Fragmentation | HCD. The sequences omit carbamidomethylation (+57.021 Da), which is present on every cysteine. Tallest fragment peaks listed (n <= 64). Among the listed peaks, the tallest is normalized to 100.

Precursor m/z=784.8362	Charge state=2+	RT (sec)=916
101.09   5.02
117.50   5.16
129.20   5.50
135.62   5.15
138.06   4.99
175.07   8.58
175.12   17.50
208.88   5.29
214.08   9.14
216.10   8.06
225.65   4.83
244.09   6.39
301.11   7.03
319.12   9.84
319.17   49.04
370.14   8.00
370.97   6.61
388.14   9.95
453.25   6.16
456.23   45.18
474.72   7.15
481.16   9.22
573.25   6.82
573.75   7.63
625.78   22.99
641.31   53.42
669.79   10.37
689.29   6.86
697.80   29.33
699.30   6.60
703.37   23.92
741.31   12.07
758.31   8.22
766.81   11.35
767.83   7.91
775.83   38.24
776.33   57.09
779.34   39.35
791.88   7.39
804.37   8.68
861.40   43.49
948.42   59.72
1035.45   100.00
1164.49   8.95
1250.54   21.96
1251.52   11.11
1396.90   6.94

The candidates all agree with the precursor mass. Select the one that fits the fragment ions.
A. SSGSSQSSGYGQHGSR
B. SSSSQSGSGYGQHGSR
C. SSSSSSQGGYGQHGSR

SSGSSQSSGYGQHGSR, option A. Matched ions (b and y): 15 for A, 11 for B and 9 for C.

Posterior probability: 99%
Peak identities:
ion	m/z
y(1)	175.12
y(3)	319.17
y(4)	456.23
y(6)	641.31
y(7)	804.37
y(8)	861.40
y(9)	948.42
y(9)(2+)	474.72
y(10)	1035.45
y(12)	1250.54
y(12)(2+)	625.78
y(14)(2+)	697.80
y(15)(2+)	741.31
b(2)	175.07
b(4)	319.12
y(11)-18(2+)	573.25
y(11)-17(2+)	573.75
y(14)-17(2+)	689.29
b(3)-18	214.08
b(4)-18	301.11
b(5)-18	388.14
prec-18(2+)	775.83
prec-17(2+)	776.33
SQ internal	216.10